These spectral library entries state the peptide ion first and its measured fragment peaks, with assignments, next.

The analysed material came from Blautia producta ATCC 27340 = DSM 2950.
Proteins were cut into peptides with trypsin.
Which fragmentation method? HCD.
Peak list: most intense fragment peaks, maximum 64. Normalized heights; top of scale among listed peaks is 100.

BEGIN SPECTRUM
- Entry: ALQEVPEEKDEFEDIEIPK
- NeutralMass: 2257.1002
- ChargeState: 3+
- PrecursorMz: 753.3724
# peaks
101.071 (25) immonium Q
102.055 (15) immonium E
120.081 (9) immonium F
129.102 (26) y1-18
130.050 (10)
130.086 (9) y1-17
136.075 (12)
147.076 (11)
147.113 (17) y1
148.060 (6)
157.133 (38) a2
173.128 (11)
185.128 (18) b2
185.164 (8)
186.123 (9)
187.107 (6)
201.122 (16) int. EV-28
207.114 (7)
213.087 (9)
215.138 (12)
217.081 (7) int. DE-28
217.117 (13)
227.102 (8) int. PE
228.095 (6)
229.118 (12) int. EV
230.113 (51) int. QE-28
231.096 (18)
235.107 (10)
241.081 (10)
242.150 (6) int. LQ
244.128 (12) int. KD
244.165 (100) y2
245.076 (6) int. DE
258.108 (24) int. QE
279.133 (19)
313.187 (12) b3
314.168 (16)
339.165 (7) int. QEV-18
356.145 (6) int. PEE
357.178 (14) int. QEV
357.249 (9) y3
442.228 (24) b4
484.240 (7) int. PEEK
486.292 (7) y4
513.303 (7) a5
541.296 (8) b5
573.276 (8)
599.271 (6)
599.376 (8) y5
685.994 (12)
714.400 (8) y6
747.358 (8)
843.440 (8) y7
850.393 (8)
859.409 (67) y14^2+
908.938 (9) y15^2+
973.967 (6)
990.495 (6)
1004.422 (6)
1028.982 (8) y17-17^2+
1120.483 (9)
1234.579 (8) y10
1361.571 (14)
1474.649 (20)
END SPECTRUM
Certainty: 0.99

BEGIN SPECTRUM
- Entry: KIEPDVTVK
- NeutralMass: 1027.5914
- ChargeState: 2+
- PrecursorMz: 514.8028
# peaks
101.107 (5) a1
105.187 (3)
105.649 (3)
129.092 (4)
129.102 (100) y1-18
130.086 (12) y1-17
131.647 (3)
147.112 (23) y1
156.076 (12)
197.164 (13)
210.089 (3)
213.087 (3) int. PD
213.122 (6)
225.160 (4) b2-17
239.112 (7)
240.132 (6)
242.186 (3) b2
244.165 (3)
246.180 (11) y2
260.196 (13)
264.096 (5)
267.108 (9)
281.127 (3)
312.154 (11) int. PDV
321.118 (4)
324.117 (5)
338.144 (6)
343.593 (3)
347.227 (10) y3
353.217 (6) b3-18
371.226 (12) b3
389.236 (5)
395.190 (12)
413.200 (7) int. PDVT
414.195 (3)
446.293 (14) y4
460.330 (4)
494.257 (4)
506.223 (6)
506.287 (11) precursor-17^2+
524.229 (5)
542.240 (5)
583.308 (4) b5
602.349 (14)
605.277 (4)
623.305 (5)
658.374 (48) y6
673.383 (14)
682.375 (6) b6
744.419 (10)
748.385 (4)
754.403 (6)
765.408 (10) b7-18
769.402 (29) y7-18
783.418 (8) b7
787.418 (30) y7
865.473 (3) b8-17
882.480 (8) b8
900.500 (30) y8
967.692 (3)
END SPECTRUM
Certainty: 0.99

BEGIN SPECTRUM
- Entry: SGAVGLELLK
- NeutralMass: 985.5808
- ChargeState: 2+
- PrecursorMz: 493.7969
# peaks
101.071 (7)
102.055 (10) immonium E
116.070 (7)
120.080 (33)
129.102 (17) y1-18
130.049 (9)
130.086 (8) y1-17
132.101 (49)
136.075 (30)
141.102 (10)
143.118 (20)
145.060 (32) b2
145.097 (44)
147.112 (13) y1
157.061 (7)
169.096 (15)
171.076 (13)
171.112 (11)
173.091 (48)
173.127 (13)
175.118 (13)
199.106 (7)
199.180 (26)
201.123 (10)
203.065 (7)
215.138 (20)
216.097 (40) b3
219.133 (12)
223.156 (8)
227.102 (13)
227.174 (7)
233.113 (21)
233.164 (34)
243.133 (14)
260.196 (10) y2
261.160 (26)
276.165 (7)
279.097 (17)
284.123 (7)
286.175 (27)
287.172 (8)
300.154 (16)
303.176 (8)
330.164 (9)
355.159 (8)
393.171 (7)
413.165 (22)
413.238 (12)
460.286 (28)
484.202 (21)
526.249 (8)
569.291 (14)
571.318 (7)
589.329 (100)
597.285 (10)
609.735 (9)
654.305 (8)
671.328 (8)
672.427 (63) y6
702.411 (72)
769.329 (11)
771.493 (23) y7
815.495 (58)
838.349 (9)
END SPECTRUM
Certainty: 0.99

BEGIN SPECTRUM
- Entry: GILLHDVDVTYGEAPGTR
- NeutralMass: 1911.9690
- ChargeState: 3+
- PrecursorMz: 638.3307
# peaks
102.055 (20) immonium E
110.071 (11) immonium H
116.070 (8)
119.049 (6)
120.065 (6)
120.080 (11)
129.102 (15)
130.049 (8)
133.060 (7)
136.075 (87) immonium Y
141.101 (6)
143.117 (15) a2
147.075 (11)
147.111 (10)
148.059 (7)
171.111 (8) b2
173.127 (12) int. VT-28
175.117 (8) y1
181.059 (6)
183.111 (7) int. VT-18
185.163 (7)
186.122 (11)
187.070 (9) int. GE
187.107 (6)
201.122 (38) int. VT
213.085 (11)
215.138 (10)
215.622 (16) y4^2+
217.081 (15)
221.090 (6) int. YG
229.116 (6)
230.112 (30)
231.095 (13)
237.120 (15)
243.132 (6)
244.127 (11)
244.163 (9)
245.076 (14)
284.195 (6) b3
333.185 (7) y3
413.212 (15) y4-17
430.238 (65) y4
467.181 (10)
501.274 (38) y5
580.270 (6)
630.317 (24) y6
649.364 (8) b6
687.337 (100) y7
693.354 (10)
732.400 (6)
746.394 (9)
748.432 (14) b7
850.398 (46) y8
861.422 (7)
862.437 (8)
863.455 (41) b8
916.493 (7)
951.449 (11) y9
962.529 (23) b9
964.499 (7)
1031.524 (11)
1032.544 (11)
1045.563 (27) b10-18
1063.573 (13) b10
END SPECTRUM
Certainty: 0.99